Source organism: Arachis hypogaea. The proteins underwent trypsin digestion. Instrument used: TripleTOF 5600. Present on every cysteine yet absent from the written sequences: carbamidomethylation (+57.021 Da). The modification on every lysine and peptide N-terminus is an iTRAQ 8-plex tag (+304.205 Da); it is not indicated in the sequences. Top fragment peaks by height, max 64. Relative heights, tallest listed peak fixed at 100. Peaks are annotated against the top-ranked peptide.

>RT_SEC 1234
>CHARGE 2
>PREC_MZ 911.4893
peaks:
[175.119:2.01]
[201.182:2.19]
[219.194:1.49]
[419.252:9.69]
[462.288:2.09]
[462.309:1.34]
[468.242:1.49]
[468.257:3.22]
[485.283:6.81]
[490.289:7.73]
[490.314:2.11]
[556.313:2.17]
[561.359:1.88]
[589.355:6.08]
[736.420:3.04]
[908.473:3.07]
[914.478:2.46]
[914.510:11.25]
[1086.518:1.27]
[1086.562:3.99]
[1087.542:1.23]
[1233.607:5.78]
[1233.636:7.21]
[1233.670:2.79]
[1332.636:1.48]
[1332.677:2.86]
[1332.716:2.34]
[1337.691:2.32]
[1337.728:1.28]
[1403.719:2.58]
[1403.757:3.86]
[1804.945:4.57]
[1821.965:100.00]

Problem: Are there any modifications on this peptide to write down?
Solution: Nope.

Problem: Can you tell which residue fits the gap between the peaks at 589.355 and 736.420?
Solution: The spacing of 147.065 matches phenylalanine (F), whose residue mass is 147.068.

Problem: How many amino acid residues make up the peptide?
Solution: It has 16 residues.

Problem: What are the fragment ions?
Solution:
175.119 y1
419.252 b1
462.288 a2
468.257 y5-NH3
485.283 y5
490.289 b2
556.313 y6
561.359 a3
589.355 b3
736.420 b4
908.473 b6
914.510 y10
1086.562 y12
1233.636 y13
1332.677 y14
1337.691 b11
1403.719 y15
1821.965 prec

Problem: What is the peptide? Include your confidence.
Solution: NAVFGDSSALAPGGVR - almost certain

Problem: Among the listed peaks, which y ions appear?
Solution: y1, y5, y6, y10, y12, y13, y14 and y15.